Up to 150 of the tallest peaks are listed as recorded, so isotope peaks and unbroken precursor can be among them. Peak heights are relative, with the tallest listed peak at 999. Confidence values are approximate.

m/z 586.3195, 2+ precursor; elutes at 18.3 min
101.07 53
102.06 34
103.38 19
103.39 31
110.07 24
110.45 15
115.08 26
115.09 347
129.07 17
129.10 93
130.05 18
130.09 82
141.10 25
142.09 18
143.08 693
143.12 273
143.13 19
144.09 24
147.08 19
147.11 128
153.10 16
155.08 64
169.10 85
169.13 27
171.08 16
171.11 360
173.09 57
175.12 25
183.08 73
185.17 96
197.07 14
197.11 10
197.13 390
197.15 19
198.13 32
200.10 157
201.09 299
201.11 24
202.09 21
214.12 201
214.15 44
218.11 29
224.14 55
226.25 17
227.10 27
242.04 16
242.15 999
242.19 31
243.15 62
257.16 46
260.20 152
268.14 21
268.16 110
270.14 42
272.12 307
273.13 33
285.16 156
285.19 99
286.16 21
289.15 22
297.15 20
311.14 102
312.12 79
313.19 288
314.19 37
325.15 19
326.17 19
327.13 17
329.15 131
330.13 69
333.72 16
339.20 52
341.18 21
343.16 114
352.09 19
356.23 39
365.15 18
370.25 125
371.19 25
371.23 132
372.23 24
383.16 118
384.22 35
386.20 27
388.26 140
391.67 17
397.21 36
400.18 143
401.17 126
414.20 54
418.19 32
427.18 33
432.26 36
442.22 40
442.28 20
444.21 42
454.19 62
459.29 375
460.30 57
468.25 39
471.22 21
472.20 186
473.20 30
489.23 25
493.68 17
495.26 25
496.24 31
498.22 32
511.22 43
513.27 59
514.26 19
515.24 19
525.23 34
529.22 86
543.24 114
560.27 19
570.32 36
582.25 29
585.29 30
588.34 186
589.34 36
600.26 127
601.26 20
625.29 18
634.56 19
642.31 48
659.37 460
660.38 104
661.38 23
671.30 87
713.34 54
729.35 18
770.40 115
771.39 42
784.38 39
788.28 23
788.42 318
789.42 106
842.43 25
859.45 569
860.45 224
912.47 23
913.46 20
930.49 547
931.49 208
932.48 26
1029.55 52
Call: AAVAAEAEAQIK (firm, 99%)
Formula: C50H86N14O18; Precursor error: -0.0 ppm; Bonds covered: 10 of 11; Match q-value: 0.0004; Protein match: Polyribonucleotide nucleotidyltransferase (pnp, A0A291IL37); Residues: 242-253; Order taken from the database: none
Fragment annotation:
  101.07 imm Q
  102.06 imm E
  115.09 a2
  129.10 y1-H2O
  130.09 y1-NH3
  143.08 b2
  143.12 internal AV-CO
  144.09 b2+i
  147.11 y1
  171.11 internal AV
  173.09 internal AE-CO
  183.08 internal AE-H2O
  200.10 internal AQ
  201.09 internal AE
  201.11 internal AQ+i
  202.09 internal AE+i
  214.15 a3
  224.14 b3-H2O
  242.15 b3
  242.19 y2-H2O
  243.15 b3+i
  260.20 y2
  272.12 internal AAE
  273.13 internal AAE+i
  285.19 a4
  311.14 internal EAQ-H2O
  313.19 b4
  314.19 b4+i
  329.15 internal EAQ
  343.16 internal AAEA
  356.23 a5
  370.25 y3-H2O
  371.19 internal VAAE
  371.23 y3-NH3
  372.23 y3-NH3+i
  384.22 b5
  386.20 y7-NH3²⁺
  388.26 y3
  400.18 internal AEAQ
  401.17 internal AEAE
  459.29 y4
  460.30 y4+i
  495.26 b6-H2O
  513.27 b6
  514.26 b6+i
  570.32 y5-H2O
  588.34 y5
  589.34 y5+i
  659.37 y6
  660.38 y6+i
  661.38 y6+2i
  713.34 b8
  770.40 y7-H2O
  771.39 y7-NH3
  784.38 b9
  788.42 y7
  789.42 y7+i
  842.43 y8-NH3
  859.45 y8
  860.45 y8+i
  913.46 y9-NH3
  930.49 y9
  931.49 y9+i

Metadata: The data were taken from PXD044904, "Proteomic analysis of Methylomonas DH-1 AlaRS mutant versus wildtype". Organism: Methylomonas sp. The sample: strain: DH-1; material: cells; medium: nitrate mineral salts medium with 20% methane. The digest was prepared with trypsin. Acquisition: HCD on Q Exactive Plus.